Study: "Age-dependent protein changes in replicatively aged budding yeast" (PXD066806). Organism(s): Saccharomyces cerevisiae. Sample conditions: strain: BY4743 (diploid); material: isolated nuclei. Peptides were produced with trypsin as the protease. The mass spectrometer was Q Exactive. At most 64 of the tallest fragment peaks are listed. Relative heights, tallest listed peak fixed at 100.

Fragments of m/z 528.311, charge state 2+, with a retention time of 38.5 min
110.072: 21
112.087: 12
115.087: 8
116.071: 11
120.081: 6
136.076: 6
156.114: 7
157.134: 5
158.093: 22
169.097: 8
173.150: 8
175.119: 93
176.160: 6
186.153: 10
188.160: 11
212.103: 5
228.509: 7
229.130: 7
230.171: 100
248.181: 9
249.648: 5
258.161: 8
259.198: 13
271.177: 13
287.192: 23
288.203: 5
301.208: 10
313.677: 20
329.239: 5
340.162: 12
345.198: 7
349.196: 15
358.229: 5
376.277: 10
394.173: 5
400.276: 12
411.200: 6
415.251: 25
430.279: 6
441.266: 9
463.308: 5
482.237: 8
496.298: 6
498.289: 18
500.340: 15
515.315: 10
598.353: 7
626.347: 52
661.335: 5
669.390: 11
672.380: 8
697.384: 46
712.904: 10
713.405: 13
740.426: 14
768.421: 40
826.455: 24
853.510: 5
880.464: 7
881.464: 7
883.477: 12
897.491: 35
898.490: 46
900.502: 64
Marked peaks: 175.119 y1, 288.203 y2, 430.279 y4, 672.380 y7, 287.192 b1, 441.266 b3, 498.289 b4, 626.347 b5, 697.384 b6, 768.421 b7, 158.093 y1-17, 271.177 y2-17, 259.198 a1, 598.353 a5, 669.390 a6, 740.426 a7, 212.103 int. PGG, 340.162 int. PGGQ, 411.200 int. PGGQA, 482.237 int. PGGQAA, 112.087 imm. R-17, 230.171 cleaved tag
Suggested sequence: [TMT6plex]-GPGGQAALR
Estimated probability: 99%
Other possibilities: none
Modifications: a TMT 6/10/11-plex tag on the N-terminus
Formula: C42[13C]4H79N14[15N]O13
Calculated mass: 1054.6086 Da
Bonds covered: 8 of 8
Peptide ends: one end was not made by the enzyme
Order not fixed by the main ion series: none